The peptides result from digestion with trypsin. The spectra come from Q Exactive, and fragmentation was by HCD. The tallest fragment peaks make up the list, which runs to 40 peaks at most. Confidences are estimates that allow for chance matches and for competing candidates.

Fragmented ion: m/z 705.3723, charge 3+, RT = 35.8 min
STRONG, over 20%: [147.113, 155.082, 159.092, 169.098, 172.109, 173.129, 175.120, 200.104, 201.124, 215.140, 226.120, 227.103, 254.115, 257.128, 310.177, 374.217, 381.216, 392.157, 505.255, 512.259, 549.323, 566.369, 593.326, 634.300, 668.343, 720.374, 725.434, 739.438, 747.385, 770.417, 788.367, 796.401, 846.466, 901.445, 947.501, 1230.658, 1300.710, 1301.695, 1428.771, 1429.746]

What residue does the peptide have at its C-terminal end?
Lysine, K.

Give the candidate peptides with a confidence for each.
QAASSLQQASLKLFEMAYK
Posterior probability: 0.99

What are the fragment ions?
147.11 -> y1, 172.11 -> a2, 200.10 -> b2, 254.12 -> b3-NH3, 310.18 -> y2, 381.22 -> y3, 512.26 -> y4, 668.34 -> b7-H2O, 788.37 -> y6, 796.40 -> b8-H2O, 901.45 -> y7, 1300.71 -> y11, 1428.77 -> y12

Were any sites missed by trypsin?
It contains 1, located after K12.

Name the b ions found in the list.
b2.

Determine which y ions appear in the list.
y1, y2, y3, y4, y6, y7, y11 and y12.